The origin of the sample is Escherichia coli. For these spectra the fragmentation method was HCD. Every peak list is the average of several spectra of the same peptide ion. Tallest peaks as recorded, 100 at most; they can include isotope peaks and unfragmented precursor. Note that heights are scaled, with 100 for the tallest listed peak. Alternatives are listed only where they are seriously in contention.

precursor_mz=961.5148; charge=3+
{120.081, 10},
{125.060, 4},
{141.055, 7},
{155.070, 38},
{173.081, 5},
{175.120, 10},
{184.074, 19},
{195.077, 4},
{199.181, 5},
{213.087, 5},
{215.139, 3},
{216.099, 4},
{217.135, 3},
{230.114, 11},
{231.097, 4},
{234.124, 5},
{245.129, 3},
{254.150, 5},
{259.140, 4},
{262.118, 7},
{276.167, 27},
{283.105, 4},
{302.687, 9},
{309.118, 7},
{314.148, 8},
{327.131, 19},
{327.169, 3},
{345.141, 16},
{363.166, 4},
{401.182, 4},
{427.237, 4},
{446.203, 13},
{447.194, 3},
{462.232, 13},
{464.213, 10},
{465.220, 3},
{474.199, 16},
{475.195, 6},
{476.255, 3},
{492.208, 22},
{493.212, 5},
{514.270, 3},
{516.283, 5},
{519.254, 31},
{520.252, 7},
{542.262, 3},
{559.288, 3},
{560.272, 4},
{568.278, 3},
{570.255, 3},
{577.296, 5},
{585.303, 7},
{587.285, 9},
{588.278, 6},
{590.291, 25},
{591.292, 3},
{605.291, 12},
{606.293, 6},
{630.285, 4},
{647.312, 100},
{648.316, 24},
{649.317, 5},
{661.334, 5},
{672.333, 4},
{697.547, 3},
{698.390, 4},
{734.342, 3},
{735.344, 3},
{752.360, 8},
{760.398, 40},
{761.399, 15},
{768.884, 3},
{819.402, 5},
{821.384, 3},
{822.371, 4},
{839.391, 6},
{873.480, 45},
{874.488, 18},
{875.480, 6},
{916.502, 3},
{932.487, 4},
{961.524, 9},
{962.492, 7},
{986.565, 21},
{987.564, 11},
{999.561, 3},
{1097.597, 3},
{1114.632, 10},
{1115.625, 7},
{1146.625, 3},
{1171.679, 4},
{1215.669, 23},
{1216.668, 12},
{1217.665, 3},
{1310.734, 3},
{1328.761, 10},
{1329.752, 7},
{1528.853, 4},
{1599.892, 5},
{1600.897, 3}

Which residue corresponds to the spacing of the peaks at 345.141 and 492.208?
The observed gap, 147.067, agrees with the residue mass of phenylalanine (F), 147.068.

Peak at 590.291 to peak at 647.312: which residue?
That is a gap of 57.021, so it matches glycine (G) (residue mass 57.021).

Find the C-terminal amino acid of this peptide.
Arginine (R).

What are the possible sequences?
ETNFIFSPFSIASLLTQILLGAGGETR - 0.99

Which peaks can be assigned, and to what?
* 120.08 = immonium F
* 175.12 = y1
* 213.09 = b2-H2O
* 215.14 = internal LT
* 216.10 = internal TN
* 217.14 = internal PF-CO
* 230.11 = internal TQ
* 231.10 = b2
* 234.12 = internal NF-CO
* 245.13 = internal PF
* 259.14 = y2-NH3
* 262.12 = internal NF
* 276.17 = y2
* 327.13 = b3-H2O
* 345.14 = b3
* 363.17 = internal TNF
* 462.23 = y4
* 464.21 = a4
* 465.22 = a4 iso1
* 474.20 = b4-H2O
* 475.20 = b4-H2O iso1
* 476.26 = internal TNFI
* 492.21 = b4
* 493.21 = b4 iso1
* 516.28 = internal PFSIA
* 519.25 = y5
* 520.25 = y5 iso1
* 577.30 = a5
* 587.29 = b5-H2O
* 590.29 = y6
* 591.29 = y6 iso1
* 605.29 = b5
* 606.29 = b5 iso1
* 630.29 = y7-NH3
* 647.31 = y7
* 648.32 = y7 iso1
* 649.32 = y7 iso2
* 734.34 = b6-H2O
* 735.34 = b6-NH3
* 752.36 = b6
* 760.40 = y8
* 761.40 = y8 iso1
* 821.38 = b7-H2O
* 822.37 = b7-NH3
* 839.39 = b7
* 873.48 = y9
* 874.49 = y9 iso1
* 875.48 = y9 iso2
* 961.52 = prec+++
* 986.57 = y10
* 987.56 = y10 iso1
* 1097.60 = y11-NH3
* 1114.63 = y11
* 1115.63 = y11 iso1
* 1215.67 = y12
* 1216.67 = y12 iso1
* 1217.67 = y12 iso2
* 1310.73 = y13-H2O
* 1328.76 = y13
* 1329.75 = y13 iso1
* 1528.85 = y15
* 1599.89 = y16
* 1600.90 = y16 iso1

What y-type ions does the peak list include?
y1, y2, y4, y5, y6, y7, y8, y9, y10, y11, y12, y13, y15 and y16.

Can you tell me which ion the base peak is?
The ion y7 gives the peak at m/z 647.312; it corresponds to the last 7 residues (GAGGETR), charge 1+.